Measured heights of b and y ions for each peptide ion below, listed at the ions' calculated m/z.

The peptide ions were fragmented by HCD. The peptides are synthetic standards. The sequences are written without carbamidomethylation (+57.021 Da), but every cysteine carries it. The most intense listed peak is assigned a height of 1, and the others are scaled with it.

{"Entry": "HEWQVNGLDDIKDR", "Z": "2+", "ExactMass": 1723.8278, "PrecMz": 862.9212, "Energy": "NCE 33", "peaks": [[175.119,0.430,"y(1)"],[267.109,1.000,"b(2)"],[290.146,0.070,"y(2)"],[418.241,0.040,"y(3)"],[453.188,0.230,"b(3)"],[531.325,0.290,"y(4)"],[646.352,0.250,"y(5)"],[680.315,0.120,"b(5)"],[729.870,0.060,"y(12)^2"],[761.379,0.090,"y(6)"],[794.358,0.100,"b(6)"],[931.484,0.180,"y(8)"],[1045.527,0.410,"y(9)"],[1144.596,0.270,"y(10)"],[1194.517,0.100,"b(10)"],[1272.654,0.190,"y(11)"],[1458.734,0.630,"y(12)"],[1587.776,0.150,"y(13)"]]}

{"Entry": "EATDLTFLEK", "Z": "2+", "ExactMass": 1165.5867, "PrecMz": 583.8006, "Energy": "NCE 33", "peaks": [[147.113,0.630,"y(1)"],[201.087,0.220,"b(2)"],[276.155,0.360,"y(2)"],[302.135,0.020,"b(3)"],[389.239,0.440,"y(3)"],[417.162,0.020,"b(4)"],[483.761,0.010,"y(8)^2"],[536.308,0.520,"y(4)"],[637.356,1.000,"y(5)"],[750.440,0.570,"y(6)"],[865.467,0.540,"y(7)"],[966.514,0.410,"y(8)"],[1037.551,0.050,"y(9)"]]}

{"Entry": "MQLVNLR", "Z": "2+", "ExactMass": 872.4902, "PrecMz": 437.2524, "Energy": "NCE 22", "peaks": [[175.119,0.020,"y(1)"],[260.106,0.490,"b(2)"],[288.203,0.010,"y(2)"],[371.732,0.060,"y(6)^2"],[373.190,0.110,"b(3)"],[402.246,0.100,"y(3)"],[472.259,0.020,"b(4)"],[501.314,0.270,"y(4)"],[614.398,1.000,"y(5)"],[742.457,0.180,"y(6)"]]}

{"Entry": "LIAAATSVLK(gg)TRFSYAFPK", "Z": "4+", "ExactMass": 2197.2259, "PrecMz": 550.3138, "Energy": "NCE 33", "peaks": [[147.113,0.160,"y(1)"],[227.175,0.350,"b(2)"],[244.166,0.870,"y(2)"],[298.213,0.070,"b(3)"],[369.250,0.060,"b(4)"],[391.234,0.120,"y(3)"],[440.287,0.020,"b(5)"],[462.271,0.050,"y(4)"],[491.273,0.080,"y(11)^3"],[508.272,0.030,"y(8)^2"],[524.296,0.050,"y(12)^3"],[558.795,0.240,"y(9)^2"],[586.989,0.030,"y(14)^3"],[592.356,0.040,"b(11)^2"],[610.668,0.030,"y(15)^3"],[652.363,0.130,"b(17)^3"],[679.864,0.480,"y(10)^2"],[712.366,0.030,"y(6)"],[736.406,1.000,"y(11)^2"],[785.941,0.430,"y(12)^2"],[829.457,0.850,"y(13)^2"],[879.981,0.580,"y(14)^2"],[915.499,0.490,"y(15)^2"],[951.018,0.160,"y(16)^2"],[986.536,0.100,"y(17)^2"],[1358.722,0.030,"y(10)"],[1471.806,0.020,"y(11)"]]}

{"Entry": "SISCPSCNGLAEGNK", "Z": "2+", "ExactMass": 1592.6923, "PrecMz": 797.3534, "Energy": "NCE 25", "peaks": [[147.113,0.020,"y(1)"],[201.123,0.140,"b(2)"],[288.155,0.060,"b(3)"],[318.177,0.100,"y(3)"],[447.220,0.090,"y(4)"],[448.186,0.100,"b(4)"],[518.257,0.090,"y(5)"],[573.764,0.440,"y(11)^2"],[653.779,0.400,"y(12)^2"],[688.362,0.050,"y(7)"],[697.295,0.380,"y(13)^2"],[753.837,0.020,"y(14)^2"],[802.405,0.060,"y(8)"],[962.436,0.050,"y(9)"],[1049.468,0.070,"y(10)"],[1076.450,0.030,"b(10)"],[1146.521,1.000,"y(11)"],[1276.530,0.030,"b(12)"],[1306.551,0.060,"y(12)"],[1393.583,0.140,"y(13)"]]}

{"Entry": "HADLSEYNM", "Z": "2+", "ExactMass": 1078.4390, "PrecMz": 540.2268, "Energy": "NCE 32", "peaks": [[150.058,0.490,"y(1)"],[209.103,0.330,"b(2)"],[264.101,0.250,"y(2)"],[324.130,0.320,"b(3)"],[437.214,0.490,"b(4)"],[524.246,0.340,"b(5)"],[653.289,1.000,"b(6)"],[816.352,0.380,"b(7)"],[930.395,0.170,"b(8)"]]}

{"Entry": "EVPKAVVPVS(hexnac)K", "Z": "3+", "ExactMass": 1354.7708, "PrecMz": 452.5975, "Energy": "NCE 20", "peaks": [[229.118,0.190,"b(2)"],[317.176,0.680,"y(4)^2"],[362.224,0.070,"b(7)^2"],[366.711,0.030,"y(5)^2"],[437.224,0.010,"y(2)"],[525.303,0.020,"b(5)"],[536.293,0.030,"y(3)"],[564.337,0.390,"y(9)^2"],[624.372,0.300,"b(6)"],[633.345,1.000,"y(4)"],[723.440,0.130,"b(7)"],[732.414,0.020,"y(5)"],[902.519,0.010,"y(7)"]]}